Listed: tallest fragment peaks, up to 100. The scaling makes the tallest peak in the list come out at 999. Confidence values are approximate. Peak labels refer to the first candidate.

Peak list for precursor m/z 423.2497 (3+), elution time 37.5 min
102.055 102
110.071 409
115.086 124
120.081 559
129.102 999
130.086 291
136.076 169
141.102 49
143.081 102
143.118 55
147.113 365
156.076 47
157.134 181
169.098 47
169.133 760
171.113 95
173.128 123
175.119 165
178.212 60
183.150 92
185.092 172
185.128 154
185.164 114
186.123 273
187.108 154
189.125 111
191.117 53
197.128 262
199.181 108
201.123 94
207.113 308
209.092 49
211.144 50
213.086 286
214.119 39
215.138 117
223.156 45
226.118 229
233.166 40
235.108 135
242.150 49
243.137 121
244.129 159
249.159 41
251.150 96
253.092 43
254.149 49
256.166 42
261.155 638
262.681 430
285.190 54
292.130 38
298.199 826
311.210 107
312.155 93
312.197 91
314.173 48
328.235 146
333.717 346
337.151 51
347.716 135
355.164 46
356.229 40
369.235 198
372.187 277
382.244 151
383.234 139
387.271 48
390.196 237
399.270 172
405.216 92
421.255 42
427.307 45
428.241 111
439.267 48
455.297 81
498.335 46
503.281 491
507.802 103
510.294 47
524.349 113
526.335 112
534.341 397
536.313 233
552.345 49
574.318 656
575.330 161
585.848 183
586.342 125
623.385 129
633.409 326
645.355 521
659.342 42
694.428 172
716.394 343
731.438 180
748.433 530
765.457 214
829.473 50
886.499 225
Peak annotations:
147.11,y(1) +K
261.16,y(2) +N
390.20,y(3) +E
503.28,y(4) +L
574.32,y(5) +A
645.36,y(6) +A
716.39,y(7) +A
829.47,y(8) +L
886.50,y(9) +G
507.80,y(10)(2+) +K
536.31,y(11)(2+) +G
585.85,y(12)(2+) +V
197.13,b(2) +PV
254.15,b(3) +G
382.24,b(4) +K
439.27,b(5) +G
552.35,b(6) +L
623.39,b(7) +A
312.20,b(7)(2+)
694.43,b(8) +A
347.72,b(8)(2+)
765.46,b(9) +A
383.23,b(9)(2+)
129.10,y(1)-H2O
130.09,y(1)-NH3
244.13,y(2)-NH3
372.19,y(3)-H2O
243.14,y(4)-H2O(2+)
314.17,y(6)-H2O(2+)
421.26,b(5)-H2O
534.34,b(6)-H2O
748.43,b(9)-NH3
169.13,a(2)
524.35,a(6)
115.09,internal-AA-CO
143.08,internal-AA
143.12,internal-GL-CO
157.13,internal-LA-CO
171.11,internal-GL
185.13,internal-LA
186.12,internal-GK
214.12,internal-AAA
242.15,internal-GLA
256.17,internal-LAA
285.19,internal-VGK
356.23,internal-GKGL
102.06,E immonium
575.33,y(5) 13C
586.34,y(12)(2+) 13C
Matches: {"PVGKGLAAALENK": 0.99}
Mods: none | Formula: C56H98N16O17 | Calculated mass: 1266.7296 Da | Matched intensity: 59% | Cleavages seen: 12 of 12 | Measured neutral mass: 1266.727 Da | Order not fixed by the main ion series: none

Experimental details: Sample details: run type: standard; material: synthetic tryptic peptide pool. Instrument: Orbitrap Fusion ETD; fragmentation: HCD. Source: synthetic peptides.